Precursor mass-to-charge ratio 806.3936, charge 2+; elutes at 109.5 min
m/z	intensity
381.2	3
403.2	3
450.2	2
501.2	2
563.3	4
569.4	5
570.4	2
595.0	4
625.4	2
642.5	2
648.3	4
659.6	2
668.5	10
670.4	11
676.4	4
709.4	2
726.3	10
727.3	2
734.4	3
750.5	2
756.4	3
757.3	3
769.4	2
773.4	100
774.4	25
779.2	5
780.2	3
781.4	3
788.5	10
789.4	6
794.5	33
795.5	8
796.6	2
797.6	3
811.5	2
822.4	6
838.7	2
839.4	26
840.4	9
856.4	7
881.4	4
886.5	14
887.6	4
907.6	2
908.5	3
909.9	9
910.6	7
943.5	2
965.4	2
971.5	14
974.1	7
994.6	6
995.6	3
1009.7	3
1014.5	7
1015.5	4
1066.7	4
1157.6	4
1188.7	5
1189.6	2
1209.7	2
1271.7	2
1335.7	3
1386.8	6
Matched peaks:
403.2 y4
676.4 y6
773.4 y7
886.5 y8
1014.5 y9
1188.7 y10
595.0 y10++
1335.7 y11
668.5 y11++
726.3 b5
839.4 b6
1209.7 b9
756.4 y7-NH3
709.4 b5-NH3
822.4 b6-NH3
811.5 a6
908.5 a7
727.3 b5 iso1
774.4 y7 iso1
840.4 b6 iso1
887.6 y8 iso1
1015.5 y9 iso1
1189.6 y10 iso1
ID: IYFC[Propionamide]QIPC[Carbamidomethyl]LNGGR
Confidence: highly likely, 90%
PTMs: propionamide on C4 and carbamidomethylation on C8; Error: +1.8 ppm; Matched intensity: 55%; Backbone bonds with an ion: 7 of 12; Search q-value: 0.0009; Protein: Latent-transforming growth factor beta-binding protein 2 (LTBP2, Q14767); Taxon: Homo sapiens; Stretches of unproven order: I1-Y2, C8-L9, N10-R13

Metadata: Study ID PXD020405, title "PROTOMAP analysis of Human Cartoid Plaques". Source species: Homo sapiens. Sample conditions: material: carotid atherosclerotic plaque tissue; clinical group: carotid atherosclerosis; method: SDS-PAGE in-gel tryptic digest, label-free LC-MS/MS; fraction: gel band 1. The proteins underwent trypsin digestion. The data were collected using CID fragmentation. Fragment m/z values are accurate only to about 0.5.